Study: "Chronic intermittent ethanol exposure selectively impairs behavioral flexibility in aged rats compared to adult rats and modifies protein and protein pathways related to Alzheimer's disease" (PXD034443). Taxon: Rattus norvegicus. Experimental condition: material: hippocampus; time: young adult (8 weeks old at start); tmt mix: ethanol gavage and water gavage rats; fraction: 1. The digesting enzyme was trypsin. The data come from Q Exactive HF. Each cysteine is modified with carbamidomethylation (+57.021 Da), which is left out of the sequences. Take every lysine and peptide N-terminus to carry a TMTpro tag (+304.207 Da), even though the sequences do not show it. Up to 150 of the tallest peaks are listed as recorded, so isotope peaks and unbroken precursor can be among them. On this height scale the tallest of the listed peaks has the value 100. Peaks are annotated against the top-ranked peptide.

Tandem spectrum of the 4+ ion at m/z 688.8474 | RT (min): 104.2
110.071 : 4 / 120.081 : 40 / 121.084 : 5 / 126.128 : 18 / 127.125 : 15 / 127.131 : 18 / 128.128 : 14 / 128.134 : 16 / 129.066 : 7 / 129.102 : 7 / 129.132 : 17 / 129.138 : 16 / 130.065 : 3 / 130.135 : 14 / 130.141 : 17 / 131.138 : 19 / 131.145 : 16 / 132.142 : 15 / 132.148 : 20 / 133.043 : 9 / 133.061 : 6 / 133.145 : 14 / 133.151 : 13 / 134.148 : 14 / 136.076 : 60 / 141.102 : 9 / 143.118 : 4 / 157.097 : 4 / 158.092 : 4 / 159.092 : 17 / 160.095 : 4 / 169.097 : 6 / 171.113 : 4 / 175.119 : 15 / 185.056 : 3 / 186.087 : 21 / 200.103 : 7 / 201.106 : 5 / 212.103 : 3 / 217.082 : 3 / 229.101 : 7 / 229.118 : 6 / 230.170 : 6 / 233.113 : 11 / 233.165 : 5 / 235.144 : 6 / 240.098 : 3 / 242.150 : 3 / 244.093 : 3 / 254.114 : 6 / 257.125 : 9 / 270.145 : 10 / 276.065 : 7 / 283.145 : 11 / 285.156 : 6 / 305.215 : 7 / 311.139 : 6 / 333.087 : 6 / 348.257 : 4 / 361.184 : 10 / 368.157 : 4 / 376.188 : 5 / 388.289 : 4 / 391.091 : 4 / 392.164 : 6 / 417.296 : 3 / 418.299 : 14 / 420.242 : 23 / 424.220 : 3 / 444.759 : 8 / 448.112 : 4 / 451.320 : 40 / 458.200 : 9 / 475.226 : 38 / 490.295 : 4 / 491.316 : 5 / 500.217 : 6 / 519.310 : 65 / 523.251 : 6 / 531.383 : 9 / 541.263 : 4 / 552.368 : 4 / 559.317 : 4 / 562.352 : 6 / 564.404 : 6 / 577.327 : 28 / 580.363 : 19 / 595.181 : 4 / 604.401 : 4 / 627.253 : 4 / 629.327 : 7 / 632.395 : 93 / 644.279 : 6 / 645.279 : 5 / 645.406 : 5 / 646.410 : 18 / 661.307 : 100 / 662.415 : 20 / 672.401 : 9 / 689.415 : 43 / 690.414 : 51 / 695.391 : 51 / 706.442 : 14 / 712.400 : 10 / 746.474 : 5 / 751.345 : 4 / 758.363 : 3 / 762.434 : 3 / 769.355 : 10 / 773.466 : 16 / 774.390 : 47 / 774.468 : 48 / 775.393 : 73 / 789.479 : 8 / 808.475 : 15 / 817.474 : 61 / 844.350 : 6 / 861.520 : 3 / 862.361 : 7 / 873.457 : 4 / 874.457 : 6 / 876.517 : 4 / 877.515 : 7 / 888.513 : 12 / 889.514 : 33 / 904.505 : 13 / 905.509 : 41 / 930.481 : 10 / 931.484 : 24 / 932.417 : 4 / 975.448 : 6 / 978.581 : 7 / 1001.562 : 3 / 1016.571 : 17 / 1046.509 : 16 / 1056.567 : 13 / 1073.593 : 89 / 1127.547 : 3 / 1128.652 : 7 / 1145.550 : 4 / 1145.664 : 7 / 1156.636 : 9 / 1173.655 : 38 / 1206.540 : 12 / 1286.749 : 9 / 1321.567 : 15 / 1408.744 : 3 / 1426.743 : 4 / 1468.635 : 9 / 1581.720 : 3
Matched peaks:
| m/z | ion |
|---|---|
| 175.119 | y1 |
| 361.184 | y3 |
| 475.226 | y4 |
| 661.307 | y5 |
| 774.390 | y6 |
| 873.457 | y7 |
| 930.481 | y8 |
| 420.242 | b1 |
| 519.310 | b2 |
| 632.395 | b3 |
| 817.474 | b5 |
| 888.513 | b6 |
| 1016.571 | b7 |
| 1073.593 | b8 |
| 158.092 | y1-NH3 |
| 458.200 | y4-NH3 |
| 644.279 | y5-NH3 |
| 1056.567 | b8-NH3 |
| 491.316 | a2 |
| 604.401 | a3 |
| 789.479 | a5 |
| 129.102 | internal-GV-CO |
| 143.118 | internal-LG-CO |
| 157.097 | internal-GV |
| 171.113 | internal-LG |
| 186.087 | internal-GQ |
| 200.103 | internal-QA |
| 257.125 | internal-GQA |
| 276.065 | internal-DC |
| 285.156 | internal-QGV |
| 333.087 | internal-CDG |
| 376.188 | internal-LFD |
| 391.091 | internal-DCD |
| 448.112 | internal-DCDG |
| 120.081 | imm. F |
| 133.043 | imm. C(cam) |
| 159.092 | imm. W |
| 305.215 | intact tag |
| 126.128 | tag reporter |
| 127.125 | tag reporter |
| 127.131 | tag reporter |
| 128.128 | tag reporter |
| 128.134 | tag reporter |
| 129.132 | tag reporter |
| 129.138 | tag reporter |
| 130.135 | tag reporter |
| 130.141 | tag reporter |
| 131.138 | tag reporter |
| 131.145 | tag reporter |
| 132.142 | tag reporter |
| 132.148 | tag reporter |
| 133.145 | tag reporter |
| 133.151 | tag reporter |
| 134.148 | tag reporter |
| 121.084 | imm. F 13C |
| 160.095 | imm. W 13C |
| 645.279 | y5-NH3 13C |
Leading candidate: DVLGQAQGVLFDCDGVLWNGER (confidence 0.99)
Mods: only the fixed ones | Molecular formula: C114[13C]7H187N31[15N]2O38S | Precursor error: -0.2 ppm | Explained intensity: 49% | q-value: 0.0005 | Protein: Chronophin (Pdxp, Q8VD52) | Location: 14-35 | Protein's organism: Rattus norvegicus | Neutral mass: 2751.360 Da | Residues whose order the peaks leave open: G4-Q5, V9-D14, G20-E21